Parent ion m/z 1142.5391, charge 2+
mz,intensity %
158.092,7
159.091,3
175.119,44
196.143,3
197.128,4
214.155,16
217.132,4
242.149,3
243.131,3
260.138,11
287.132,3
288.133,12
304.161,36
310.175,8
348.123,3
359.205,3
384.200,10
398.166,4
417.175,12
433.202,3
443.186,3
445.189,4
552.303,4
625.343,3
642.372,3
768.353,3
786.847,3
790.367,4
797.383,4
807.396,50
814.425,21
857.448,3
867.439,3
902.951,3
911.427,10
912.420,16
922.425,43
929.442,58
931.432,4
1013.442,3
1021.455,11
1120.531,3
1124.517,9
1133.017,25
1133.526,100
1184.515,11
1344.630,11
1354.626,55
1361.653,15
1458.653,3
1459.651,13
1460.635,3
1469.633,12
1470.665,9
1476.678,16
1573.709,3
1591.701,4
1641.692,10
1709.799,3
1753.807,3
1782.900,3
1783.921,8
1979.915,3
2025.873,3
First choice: QLPFRGDDGIFDDNFIEER with an M+1 precursor
Chance of being right: 90%
Could also be: none
Modifications: none
Monoisotopic mass: 2282.0604 Da
Species: Homo sapiens
Precursor neutral mass: 2283.064 Da (M+1 peak)
Residues whose order the peaks leave open: Q1-L2, P3-R5, G6-D7, G9-I10, F11-D12, N14-I16
Annotation: 175.119 [y1], 304.161 [y2], 433.202 [y3], 807.396 [y6], 922.425 [y7], 1184.515 [y9], 1354.626 [y11], 1469.633 [y12], 1641.692 [y14], 1021.455 [y17^2], 242.149 [b2], 642.372 [b5], 814.425 [b7], 929.442 [b8], 1361.653 [b12], 1476.678 [b13], 1979.915 [b17], 158.092 [y1-NH3], 287.132 [y2-NH3], 790.367 [y6-NH3], 625.343 [b5-NH3], 797.383 [b7-NH3], 911.427 [b8-H2O], 912.420 [b8-NH3], 1344.630 [b12-NH3], 1458.653 [b13-H2O], 1459.651 [b13-NH3], 1573.709 [b14-NH3], 786.847 [b14-H2O^2], 214.155 [a2], 1133.017 [precursor-H2O^2], 1133.526 [precursor-NH3^2], 243.131 [int. IE]

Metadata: This sample is of Homo sapiens origin. Leukocyte subsets isolated from blood by positive magnetic enrichment of CD14, CD4, CD8, CD19 and CD56; quantitative proteome analysis by LC-MS/MS on a Q Exactive. The enzyme used for digestion was trypsin. Ion dissociation was performed by HCD.